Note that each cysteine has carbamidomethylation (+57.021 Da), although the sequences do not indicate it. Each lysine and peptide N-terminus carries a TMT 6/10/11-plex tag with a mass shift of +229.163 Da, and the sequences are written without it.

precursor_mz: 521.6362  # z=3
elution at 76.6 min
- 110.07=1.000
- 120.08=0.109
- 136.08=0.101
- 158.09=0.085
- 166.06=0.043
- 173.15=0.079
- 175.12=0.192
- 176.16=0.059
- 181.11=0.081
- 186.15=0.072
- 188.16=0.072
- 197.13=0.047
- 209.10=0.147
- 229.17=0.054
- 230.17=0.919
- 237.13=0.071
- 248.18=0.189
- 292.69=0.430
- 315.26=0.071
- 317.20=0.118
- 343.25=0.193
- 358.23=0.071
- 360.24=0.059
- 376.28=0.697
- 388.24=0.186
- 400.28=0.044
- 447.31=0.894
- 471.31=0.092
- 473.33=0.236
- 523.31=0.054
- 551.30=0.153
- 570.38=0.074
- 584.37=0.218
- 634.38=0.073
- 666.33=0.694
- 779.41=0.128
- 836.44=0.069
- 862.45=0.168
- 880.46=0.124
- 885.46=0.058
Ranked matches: {"SAYDLTVHAK": "99%"}
Molecular formula: C65[13C]8H117N15[15N]2O20; Calculated mass: 1561.8870 Da; Bond coverage: 9 of 9; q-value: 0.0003; Neutral mass: 1561.887 Da; Stretches of unproven order: none
Interpreted peaks:
- 110.07=1.000 "imm. H"
- 120.08=0.109 "n/a"
- 136.08=0.101 "imm. Y"
- 158.09=0.085 "n/a"
- 166.06=0.043 "n/a"
- 173.15=0.079 "n/a"
- 175.12=0.192 "n/a"
- 176.16=0.059 "n/a"
- 181.11=0.081 "int(HA-CO)"
- 186.15=0.072 "n/a"
- 188.16=0.072 "n/a"
- 197.13=0.047 "n/a"
- 209.10=0.147 "int(HA)"
- 229.17=0.054 "n/a"
- 230.17=0.919 "whole tag"
- 237.13=0.071 "int(VH)"
- 248.18=0.189 "n/a"
- 292.69=0.430 "y3^2"
- 315.26=0.071 "n/a"
- 317.20=0.118 "b1"
- 343.25=0.193 "n/a"
- 358.23=0.071 "n/a"
- 360.24=0.059 "a2"
- 376.28=0.697 "y1"
- 388.24=0.186 "b2"
- 400.28=0.044 "n/a"
- 447.31=0.894 "y2"
- 471.31=0.092 "n/a"
- 473.33=0.236 "n/a"
- 523.31=0.054 "a3"
- 551.30=0.153 "b3"
- 570.38=0.074 "n/a"
- 584.37=0.218 "y3"
- 634.38=0.073 "n/a"
- 666.33=0.694 "b4"
- 779.41=0.128 "b5"
- 836.44=0.069 "n/a"
- 862.45=0.168 "b6-H2O"
- 880.46=0.124 "b6"
- 885.46=0.058 "n/a"

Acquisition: Sample origin: Emiliania huxleyi. Cleaved with trypsin. Fragmentation was carried out by HCD, with Q Exactive HF as the instrument.